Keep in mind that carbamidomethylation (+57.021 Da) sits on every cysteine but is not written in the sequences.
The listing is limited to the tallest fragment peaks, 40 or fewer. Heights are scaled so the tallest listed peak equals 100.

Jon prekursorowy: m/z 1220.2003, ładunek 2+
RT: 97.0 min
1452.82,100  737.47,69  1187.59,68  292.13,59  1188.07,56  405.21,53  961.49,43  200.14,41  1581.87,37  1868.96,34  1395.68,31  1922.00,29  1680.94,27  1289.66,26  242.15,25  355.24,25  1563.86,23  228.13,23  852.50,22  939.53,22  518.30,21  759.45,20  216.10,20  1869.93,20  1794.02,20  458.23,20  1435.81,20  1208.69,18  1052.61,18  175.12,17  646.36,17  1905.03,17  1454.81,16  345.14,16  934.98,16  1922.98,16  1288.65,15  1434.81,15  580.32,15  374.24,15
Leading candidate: YQLLQLVEPFGVISN(+0.98)HLILNK
Confidence: highly likely, 90%
Modifications: deamidation on N15 | Theoretical neutral mass: 2438.3573 Da | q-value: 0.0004 | From protein: Matrin-3 (MATR3, P43243) | Location: 413-433 | Species: Homo sapiens
Explained peaks:
1452.82,100 [y13]  737.47,69 [y6]  1187.59,68 [?]  292.13,59 [b2]  1188.07,56 [?]  405.21,53 [b3]  961.49,43 [?]  200.14,41 [internal-LN-28]  1581.87,37 [y14]  1868.96,34 [?]  1395.68,31 [?]  1922.00,29 [?]  1680.94,27 [y15]  1289.66,26 [?]  242.15,25 [internal-QL]  355.24,25 [internal-QLL]  1563.86,23 [y14-18]  228.13,23 [internal-LN]  852.50,22 [y7]  939.53,22 [y8]  518.30,21 [b4]  759.45,20 [b6]  216.10,20 [?]  1869.93,20 [?]  1794.02,20 [y16]  458.23,20 [?]  1435.81,20 [y13-17]  1208.69,18 [?]  1052.61,18 [y9]  175.12,17 [?]  646.36,17 [b5]  1905.03,17 [?]  1454.81,16 [?]  345.14,16 [?]  934.98,16 [?]  1922.98,16 [?]  1288.65,15 [?]  1434.81,15 [y13-18]  580.32,15 [?]  374.24,15 [y3]

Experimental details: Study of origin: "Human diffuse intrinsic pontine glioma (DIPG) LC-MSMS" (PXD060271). The sample is from Homo sapiens. Protein digestion was performed with trypsin. Acquisition details: instrument Q Exactive HF, fragmentation HCD.